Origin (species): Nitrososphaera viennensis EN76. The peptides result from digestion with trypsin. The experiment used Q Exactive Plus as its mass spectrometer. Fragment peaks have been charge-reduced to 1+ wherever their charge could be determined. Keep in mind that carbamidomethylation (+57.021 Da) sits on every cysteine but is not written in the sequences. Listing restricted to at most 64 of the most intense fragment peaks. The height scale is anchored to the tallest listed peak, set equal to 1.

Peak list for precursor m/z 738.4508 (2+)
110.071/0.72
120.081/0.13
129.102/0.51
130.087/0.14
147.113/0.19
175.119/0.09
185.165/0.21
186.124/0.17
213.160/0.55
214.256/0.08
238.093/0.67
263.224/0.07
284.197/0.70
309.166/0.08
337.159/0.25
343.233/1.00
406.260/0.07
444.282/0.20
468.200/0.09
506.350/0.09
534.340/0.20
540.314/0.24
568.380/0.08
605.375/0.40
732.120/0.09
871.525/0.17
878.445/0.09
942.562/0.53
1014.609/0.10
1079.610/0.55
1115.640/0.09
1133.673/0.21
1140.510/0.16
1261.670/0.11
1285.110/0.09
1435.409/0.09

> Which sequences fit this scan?
1) VIALHAIQSVTPVK - very strong, 99%

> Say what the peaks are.
147.113 → y1+
343.233 → y3+
444.282 → y4+
871.525 → y8+
942.562 → y9+
540.314 → y10++
213.160 → b2+
284.197 → b3+
534.340 → b5+
605.375 → b6+
1133.673 → b11+
129.102 → y1-H2O+
130.087 → y1-NH3+
1014.609 → b10-H2O+
185.165 → a2+
110.071 → immonium H

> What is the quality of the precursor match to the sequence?
Against the calculated m/z of 738.4509, the error is -0.1 ppm.